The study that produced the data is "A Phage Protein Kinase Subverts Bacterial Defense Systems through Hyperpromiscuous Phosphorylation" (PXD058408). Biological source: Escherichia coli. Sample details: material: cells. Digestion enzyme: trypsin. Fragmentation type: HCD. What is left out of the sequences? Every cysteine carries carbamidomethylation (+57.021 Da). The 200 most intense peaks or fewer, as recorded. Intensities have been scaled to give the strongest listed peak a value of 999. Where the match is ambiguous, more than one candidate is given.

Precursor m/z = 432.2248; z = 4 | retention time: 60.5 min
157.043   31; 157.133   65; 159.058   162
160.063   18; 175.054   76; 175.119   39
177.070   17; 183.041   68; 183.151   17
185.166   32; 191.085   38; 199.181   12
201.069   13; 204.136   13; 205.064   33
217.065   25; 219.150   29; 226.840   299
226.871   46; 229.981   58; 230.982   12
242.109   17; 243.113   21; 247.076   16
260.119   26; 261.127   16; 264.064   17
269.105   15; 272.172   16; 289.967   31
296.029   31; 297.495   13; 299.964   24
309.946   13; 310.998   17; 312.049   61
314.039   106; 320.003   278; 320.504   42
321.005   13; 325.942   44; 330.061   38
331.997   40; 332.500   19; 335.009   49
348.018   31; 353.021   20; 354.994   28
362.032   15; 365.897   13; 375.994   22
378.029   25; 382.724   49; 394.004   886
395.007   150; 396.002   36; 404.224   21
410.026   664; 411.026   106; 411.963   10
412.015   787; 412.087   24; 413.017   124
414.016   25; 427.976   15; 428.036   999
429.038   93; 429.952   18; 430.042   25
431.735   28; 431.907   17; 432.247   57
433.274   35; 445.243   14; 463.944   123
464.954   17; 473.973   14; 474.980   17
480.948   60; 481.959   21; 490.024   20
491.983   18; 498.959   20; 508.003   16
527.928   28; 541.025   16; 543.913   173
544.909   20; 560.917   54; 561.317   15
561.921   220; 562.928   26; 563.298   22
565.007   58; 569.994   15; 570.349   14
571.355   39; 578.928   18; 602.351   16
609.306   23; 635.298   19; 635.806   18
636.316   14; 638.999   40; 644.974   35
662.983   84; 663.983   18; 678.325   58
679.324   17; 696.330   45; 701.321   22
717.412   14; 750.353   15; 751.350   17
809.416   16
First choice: IIVMHEGHLSGEFTR
Reliability: high, 90%
Molecular formula: C76H120N22O22S; Theoretical neutral mass: 1724.8668 Da; Mass error: +1.9 ppm; Backbone bonds with an ion: 6 of 14; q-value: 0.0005
Fragment matches: 175.119 y(1), 609.306 y(5), 696.330 y(6), 809.416 y(7), 635.298 y(11)++, 750.353 y(13)++, 678.325 y(6)-H2O, 199.181 a(2), 427.976 parent-NH3++++, 679.324 y(6)-H2O iso1